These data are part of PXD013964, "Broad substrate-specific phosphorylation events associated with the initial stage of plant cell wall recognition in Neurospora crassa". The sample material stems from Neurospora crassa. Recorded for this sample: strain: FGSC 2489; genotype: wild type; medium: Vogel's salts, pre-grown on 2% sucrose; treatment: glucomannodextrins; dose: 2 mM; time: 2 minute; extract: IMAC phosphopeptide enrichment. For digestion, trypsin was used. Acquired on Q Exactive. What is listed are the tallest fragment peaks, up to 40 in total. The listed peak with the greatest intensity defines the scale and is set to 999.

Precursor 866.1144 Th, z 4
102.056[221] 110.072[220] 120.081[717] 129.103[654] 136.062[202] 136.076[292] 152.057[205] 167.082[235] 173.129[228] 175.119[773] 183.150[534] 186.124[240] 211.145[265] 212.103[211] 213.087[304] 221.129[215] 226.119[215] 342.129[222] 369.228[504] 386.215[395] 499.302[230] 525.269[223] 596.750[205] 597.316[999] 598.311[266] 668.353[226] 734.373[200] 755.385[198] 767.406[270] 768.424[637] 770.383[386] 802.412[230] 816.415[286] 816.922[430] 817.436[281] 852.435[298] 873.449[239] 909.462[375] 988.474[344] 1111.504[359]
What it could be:
1) ISRPDSNPDELPLDDDDS[Phospho]DNDFGPSAPNPNR (confidence 90%)
Modifications: phosphorylation on S18
Chemical formula: C139H210N41O61P
Theoretical neutral mass: 3460.4328 Da
Precursor mass error: -1.3 ppm
Backbone bonds with an ion: 9 of 30
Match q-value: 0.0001
Protein match: DUF3752 domain-containing protein (NCU02553, Q7SHR2)
Location: 31-61
Neutral mass: 3460.428 Da
Explained peaks:
y5 597.316
y1 175.119
immonium F 120.081
y3 386.215
b7 770.383
y9 909.462
b10 1111.504
y8 852.435
a2 173.129
y6 668.353
internal-PDE 342.129
immonium E 102.056
y7 755.385